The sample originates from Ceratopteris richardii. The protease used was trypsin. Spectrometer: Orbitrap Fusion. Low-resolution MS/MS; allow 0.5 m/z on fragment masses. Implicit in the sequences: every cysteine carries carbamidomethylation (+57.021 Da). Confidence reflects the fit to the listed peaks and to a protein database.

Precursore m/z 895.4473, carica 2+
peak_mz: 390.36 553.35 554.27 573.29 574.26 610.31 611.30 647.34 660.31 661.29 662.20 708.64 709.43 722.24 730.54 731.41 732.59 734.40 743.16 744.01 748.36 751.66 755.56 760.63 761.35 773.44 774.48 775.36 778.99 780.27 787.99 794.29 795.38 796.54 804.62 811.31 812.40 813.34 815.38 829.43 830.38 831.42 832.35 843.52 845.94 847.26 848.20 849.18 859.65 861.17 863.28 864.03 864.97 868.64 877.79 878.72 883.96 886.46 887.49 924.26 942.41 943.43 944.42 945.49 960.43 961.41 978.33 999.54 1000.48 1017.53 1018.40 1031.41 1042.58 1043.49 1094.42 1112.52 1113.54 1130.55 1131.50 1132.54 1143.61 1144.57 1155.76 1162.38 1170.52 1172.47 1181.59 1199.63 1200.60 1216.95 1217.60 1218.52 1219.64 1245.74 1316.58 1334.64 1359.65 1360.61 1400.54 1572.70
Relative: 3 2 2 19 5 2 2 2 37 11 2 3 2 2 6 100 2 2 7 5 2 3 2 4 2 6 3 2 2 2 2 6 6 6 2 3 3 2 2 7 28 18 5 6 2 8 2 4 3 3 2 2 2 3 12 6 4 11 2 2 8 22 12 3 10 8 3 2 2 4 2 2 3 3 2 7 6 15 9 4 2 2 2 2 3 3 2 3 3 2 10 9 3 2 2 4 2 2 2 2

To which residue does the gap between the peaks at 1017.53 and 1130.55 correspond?
The peaks are 113.02 apart, matching leucine or isoleucine (L/I) with residue mass 113.08.

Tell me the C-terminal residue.
Lysine, written K.

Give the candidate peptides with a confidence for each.
AMEVDTTVLGLSPEEAK
Est. probability: 0.99
Alternative assignments: none found

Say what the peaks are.
660.31: y6, 830.38: y8, 943.43: y9, 573.29: y5, 831.42: y8 M+1, 1130.55: b11, 944.42: y9 M+1, 886.46: precursor-H2O++, 661.29: y6 M+1, 960.43: b9, 1217.60: b12, 1131.50: b11 M+1, 1218.52: b12 M+1, 847.26: b8, 942.41: b9-H2O, 961.41: b9 M+1, 829.43: b8-H2O, 1112.52: b11-H2O, 773.44: y7, 574.26: y5 M+1, 1017.53: b10, 1199.63: b12-H2O, 1200.60: b12-H2O M+1, 812.40: y8-H2O, 774.48: y7 M+1, 1042.58: y10, 1018.40: b10 M+1, 1359.65: y13, 999.54: b10-H2O, 1572.70: b15, 748.36: b7, 848.20: b8 M+1, 1360.61: y13 M+1

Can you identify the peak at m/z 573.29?
That peak, m/z 573.29, is y5: the last 5 residues (PEEAK), charge 1+.

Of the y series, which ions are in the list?
y5, y6, y7, y8, y9, y10 and y13.